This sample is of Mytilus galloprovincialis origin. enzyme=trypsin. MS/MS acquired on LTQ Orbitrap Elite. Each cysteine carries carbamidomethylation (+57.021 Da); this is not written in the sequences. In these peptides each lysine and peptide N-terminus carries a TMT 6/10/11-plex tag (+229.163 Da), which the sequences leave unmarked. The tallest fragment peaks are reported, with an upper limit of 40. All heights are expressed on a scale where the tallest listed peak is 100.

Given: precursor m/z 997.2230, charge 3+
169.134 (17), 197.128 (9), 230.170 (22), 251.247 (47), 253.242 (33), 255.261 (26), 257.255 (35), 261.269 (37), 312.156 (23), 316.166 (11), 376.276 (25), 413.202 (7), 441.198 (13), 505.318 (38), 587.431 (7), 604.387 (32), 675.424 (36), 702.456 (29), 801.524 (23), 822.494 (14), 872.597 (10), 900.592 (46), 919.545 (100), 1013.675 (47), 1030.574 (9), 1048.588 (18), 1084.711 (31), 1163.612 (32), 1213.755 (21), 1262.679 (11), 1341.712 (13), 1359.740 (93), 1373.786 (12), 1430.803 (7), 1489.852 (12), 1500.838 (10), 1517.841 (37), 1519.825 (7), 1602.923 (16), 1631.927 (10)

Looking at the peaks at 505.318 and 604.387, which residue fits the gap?
They sit 99.069 apart, and that matches valine (V) (residue mass 99.068).

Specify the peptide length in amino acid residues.
It has 21 residues.

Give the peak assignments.
y1 +K = 376.276, y2 +E = 505.318, y3 +V = 604.387, y4 +A = 675.424, y5 +F = 822.494, y6 +P = 919.545, y7 +E = 1048.588, y8 +D = 1163.612, y9 +V = 1262.679, y10 +P = 1359.740, b1 +K = 587.431, b2 +D = 702.456, b3 +V = 801.524, b4 +V = 900.592, b5 +I = 1013.675, b6 +A = 1084.711, b7 +E = 1213.755, b8 +C = 1373.786, b9 +G = 1430.803, b10 +S = 1517.841, y7-H2O = 1030.574, a4 = 872.597, a10 = 1489.852, internal PV-CO = 169.134, internal PV = 197.128, internal PVD = 312.156, internal PFA = 316.166, internal PVDE = 441.198, cleaved tag = 230.170

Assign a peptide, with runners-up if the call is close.
KDVVIAECGSLPVDEPFAVEK (99%)

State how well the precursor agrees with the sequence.
Theoretical m/z = 997.2223, thus error = +0.7 ppm.

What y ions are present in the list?
y1, y2, y3, y4, y5, y6, y7, y8, y9 and y10.